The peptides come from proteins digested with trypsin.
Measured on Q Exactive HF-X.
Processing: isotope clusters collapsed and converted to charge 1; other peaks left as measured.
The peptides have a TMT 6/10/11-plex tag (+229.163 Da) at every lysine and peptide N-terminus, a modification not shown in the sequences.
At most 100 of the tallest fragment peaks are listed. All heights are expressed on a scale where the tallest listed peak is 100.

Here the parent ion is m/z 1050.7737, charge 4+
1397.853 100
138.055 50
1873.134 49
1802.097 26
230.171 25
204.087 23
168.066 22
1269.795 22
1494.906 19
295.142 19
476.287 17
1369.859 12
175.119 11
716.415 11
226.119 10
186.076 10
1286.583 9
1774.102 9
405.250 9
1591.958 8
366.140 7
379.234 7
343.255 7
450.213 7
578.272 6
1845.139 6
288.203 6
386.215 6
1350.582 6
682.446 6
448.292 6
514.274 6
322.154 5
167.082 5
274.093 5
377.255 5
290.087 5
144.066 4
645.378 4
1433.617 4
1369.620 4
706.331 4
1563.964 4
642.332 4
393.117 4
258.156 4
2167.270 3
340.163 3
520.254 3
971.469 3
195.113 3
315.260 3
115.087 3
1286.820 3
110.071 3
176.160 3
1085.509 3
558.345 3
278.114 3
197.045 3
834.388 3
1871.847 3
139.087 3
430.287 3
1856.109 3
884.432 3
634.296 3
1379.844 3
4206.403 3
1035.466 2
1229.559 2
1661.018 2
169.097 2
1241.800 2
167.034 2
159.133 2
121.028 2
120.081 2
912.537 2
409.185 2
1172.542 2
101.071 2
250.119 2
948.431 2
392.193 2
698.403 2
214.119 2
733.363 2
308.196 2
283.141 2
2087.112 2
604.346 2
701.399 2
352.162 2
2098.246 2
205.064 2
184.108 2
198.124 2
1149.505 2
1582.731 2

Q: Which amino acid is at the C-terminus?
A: Arginine, written R.

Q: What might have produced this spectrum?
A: ISQSAPVKQPPPLAPQS[+79.9663]PQGGVM[+15.9949]GGSNSNQQQQM[+15.9949]R
P(correct): 98%

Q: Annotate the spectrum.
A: [(1397.853, "b9"), (1873.134, "b14"), (1802.097, "b13"), (230.171, "tag ion"), (1269.795, "b8"), (1494.906, "b10"), (476.287, "int. PPPLA"), (1369.859, "a9"), (175.119, "y1"), (716.415, "b5"), (226.119, "int. QP"), (1286.583, "y12-CH4SO"), (1774.102, "a13"), (405.250, "int. PPPL"), (1591.958, "b11"), (379.234, "int. PPLA"), (343.255, "b1"), (450.213, "y3"), (578.272, "y4"), (1845.139, "a14"), (386.215, "y3-CH4SO"), (1350.582, "y12"), (682.446, "int. PVKQ"), (514.274, "y4-CH4SO"), (322.154, "y2"), (645.378, "b4"), (1433.617, "y13-CH4SO"), (706.331, "y5"), (1563.964, "a11"), (642.332, "y5-CH4SO"), (393.117, "int. PQS[+79.9663]"), (258.156, "y2-CH4SO"), (2167.270, "b17-H3PO4"), (340.163, "int. PQGG"), (971.469, "y8-CH4SO"), (195.113, "int. PP"), (315.260, "a1"), (1085.509, "y9-CH4SO"), (558.345, "b3"), (834.388, "y6"), (1871.847, "y18-CH4SO"), (430.287, "b2"), (1856.109, "b14-NH3"), (884.432, "y7-CH4SO"), (1379.844, "b9-H2O"), (1035.466, "y8"), (1229.559, "y11-CH4SO"), (169.097, "int. AP"), (1241.800, "a8"), (912.537, "b7"), (409.185, "y6-NH3++"), (1172.542, "y10-CH4SO"), (101.071, "imm(Q)"), (948.431, "y7"), (698.403, "b5-H2O"), (214.119, "int. GGV"), (308.196, "int. PPL"), (283.141, "int. PQG"), (604.346, "int. PPLAPQ"), (2098.246, "b16"), (205.064, "int. M[+15.9949]G"), (198.124, "int. QP-CO"), (1149.505, "y9")]

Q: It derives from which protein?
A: Transcriptional coactivator YAP1 (YAP1, P46937), residues 273 to 307.

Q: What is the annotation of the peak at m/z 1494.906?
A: The annotation at m/z 1494.906 is b10, which stands for the first 10 residues (ISQSAPVKQP), charge 1+.